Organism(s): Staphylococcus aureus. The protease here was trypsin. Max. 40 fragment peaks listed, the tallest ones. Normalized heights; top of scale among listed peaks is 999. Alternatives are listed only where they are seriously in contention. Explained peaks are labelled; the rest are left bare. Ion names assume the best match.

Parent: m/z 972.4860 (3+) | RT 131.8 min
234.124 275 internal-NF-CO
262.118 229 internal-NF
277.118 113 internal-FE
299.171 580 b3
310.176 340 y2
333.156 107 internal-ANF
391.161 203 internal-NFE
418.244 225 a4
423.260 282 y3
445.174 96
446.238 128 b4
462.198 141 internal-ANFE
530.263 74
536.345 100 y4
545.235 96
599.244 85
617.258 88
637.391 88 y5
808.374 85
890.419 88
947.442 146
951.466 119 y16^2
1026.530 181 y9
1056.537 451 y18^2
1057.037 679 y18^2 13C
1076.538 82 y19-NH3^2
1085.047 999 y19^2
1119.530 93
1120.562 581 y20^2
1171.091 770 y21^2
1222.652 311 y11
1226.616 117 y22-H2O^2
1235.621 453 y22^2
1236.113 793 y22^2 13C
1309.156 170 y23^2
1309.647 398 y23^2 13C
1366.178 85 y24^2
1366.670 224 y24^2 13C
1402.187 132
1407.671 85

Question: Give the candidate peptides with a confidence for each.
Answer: IANFETAGPLC[Carbamidomethyl]YRAEPVGC[Carbamidomethyl]TATILYK 99%

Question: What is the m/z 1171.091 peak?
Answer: m/z 1171.091 is assigned as y21^2, that is, the last 21 residues (TAGPLCYRAEPVGCTATILYK), charge 2+.